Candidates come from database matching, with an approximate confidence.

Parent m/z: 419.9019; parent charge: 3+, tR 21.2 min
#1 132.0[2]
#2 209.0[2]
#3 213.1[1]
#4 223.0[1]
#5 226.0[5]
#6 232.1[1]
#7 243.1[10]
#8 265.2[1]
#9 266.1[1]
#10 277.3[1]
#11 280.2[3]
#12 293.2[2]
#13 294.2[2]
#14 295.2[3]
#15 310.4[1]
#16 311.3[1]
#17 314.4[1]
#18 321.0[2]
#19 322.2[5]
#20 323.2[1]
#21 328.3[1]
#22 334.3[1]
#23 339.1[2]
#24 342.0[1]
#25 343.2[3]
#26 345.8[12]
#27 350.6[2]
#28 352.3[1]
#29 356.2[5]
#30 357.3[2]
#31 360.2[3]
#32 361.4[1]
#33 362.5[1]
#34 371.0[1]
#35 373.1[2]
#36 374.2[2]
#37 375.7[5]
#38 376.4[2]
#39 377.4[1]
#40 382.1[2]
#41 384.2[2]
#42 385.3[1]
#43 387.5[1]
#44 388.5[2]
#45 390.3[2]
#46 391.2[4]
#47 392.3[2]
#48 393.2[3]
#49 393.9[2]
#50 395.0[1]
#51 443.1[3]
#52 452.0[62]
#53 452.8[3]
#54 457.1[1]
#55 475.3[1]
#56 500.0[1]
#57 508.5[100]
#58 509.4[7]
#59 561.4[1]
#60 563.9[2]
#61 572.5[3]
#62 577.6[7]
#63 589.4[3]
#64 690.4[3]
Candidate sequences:
1) NQIVLTNDKGR - tentative
2) NQIVITNDKGR - tentative
Observed mass: 1256.684 Da
Peak labels under the best match:
ion	m/z
y3	360.2
y5	589.4
y5 2+	295.2
y6	690.4
y6 2+	345.8
y8 2+	452.0
y9 2+	508.5
y10 2+	572.5
b2	243.1
b3	356.2

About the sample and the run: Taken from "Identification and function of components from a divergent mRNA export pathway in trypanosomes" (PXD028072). Biological source: Trypanosoma cruzi Dm28c. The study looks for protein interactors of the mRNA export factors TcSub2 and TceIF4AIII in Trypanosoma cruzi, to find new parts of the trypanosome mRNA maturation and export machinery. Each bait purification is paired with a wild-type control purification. Proteolysis was carried out with trypsin. Acquisition instrument: LTQ Orbitrap XL ETD. Expect fragment mass errors of up to 0.5 m/z.